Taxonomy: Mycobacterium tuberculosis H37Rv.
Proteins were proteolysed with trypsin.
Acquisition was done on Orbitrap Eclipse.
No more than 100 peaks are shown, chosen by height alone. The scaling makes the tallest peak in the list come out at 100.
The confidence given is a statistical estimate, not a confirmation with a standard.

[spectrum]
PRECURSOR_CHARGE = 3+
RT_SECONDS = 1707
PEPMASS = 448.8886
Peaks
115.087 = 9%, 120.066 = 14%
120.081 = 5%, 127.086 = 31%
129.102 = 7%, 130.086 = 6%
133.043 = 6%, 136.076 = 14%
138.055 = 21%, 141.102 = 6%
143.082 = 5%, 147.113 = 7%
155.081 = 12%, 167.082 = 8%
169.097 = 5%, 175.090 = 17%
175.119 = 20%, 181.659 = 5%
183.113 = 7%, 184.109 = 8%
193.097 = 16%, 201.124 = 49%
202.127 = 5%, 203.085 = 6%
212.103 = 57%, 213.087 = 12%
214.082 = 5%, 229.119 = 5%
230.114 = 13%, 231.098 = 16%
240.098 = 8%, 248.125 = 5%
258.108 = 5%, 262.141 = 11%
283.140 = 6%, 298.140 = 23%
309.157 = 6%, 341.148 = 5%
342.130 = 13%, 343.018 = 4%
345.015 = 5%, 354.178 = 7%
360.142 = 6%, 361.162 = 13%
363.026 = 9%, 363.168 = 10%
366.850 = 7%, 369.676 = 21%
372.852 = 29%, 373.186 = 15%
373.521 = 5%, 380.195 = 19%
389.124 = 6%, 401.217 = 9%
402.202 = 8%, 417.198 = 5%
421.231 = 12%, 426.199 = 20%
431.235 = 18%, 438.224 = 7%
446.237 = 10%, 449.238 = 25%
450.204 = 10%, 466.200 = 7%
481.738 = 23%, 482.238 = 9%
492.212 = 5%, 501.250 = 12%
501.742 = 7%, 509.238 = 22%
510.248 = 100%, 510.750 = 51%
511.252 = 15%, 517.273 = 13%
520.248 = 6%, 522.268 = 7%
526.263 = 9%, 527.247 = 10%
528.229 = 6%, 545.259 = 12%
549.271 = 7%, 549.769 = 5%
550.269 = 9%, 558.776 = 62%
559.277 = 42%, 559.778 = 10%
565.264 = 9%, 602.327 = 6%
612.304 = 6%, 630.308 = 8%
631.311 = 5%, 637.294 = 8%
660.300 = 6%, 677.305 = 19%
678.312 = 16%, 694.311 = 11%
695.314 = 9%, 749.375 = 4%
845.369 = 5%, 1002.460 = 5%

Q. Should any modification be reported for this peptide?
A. Nope.

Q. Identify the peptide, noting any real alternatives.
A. DLPGSSGSSRPER
Est. probability: 99%

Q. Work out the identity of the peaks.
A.
175.119 → y1
201.124 → a2
202.127 → a2 13C
229.119 → b2
372.852 → y11+++
373.186 → y11+++ 13C
373.521 → y11+++ 13C2
401.217 → y3
438.224 → y8++
481.738 → y9++
482.238 → y9++ 13C
510.248 → y10++
510.750 → y10++ 13C
511.252 → y10++ 13C2
558.776 → y11++
559.277 → y11++ 13C
559.778 → y11++ 13C2
1002.460 → y10-NH3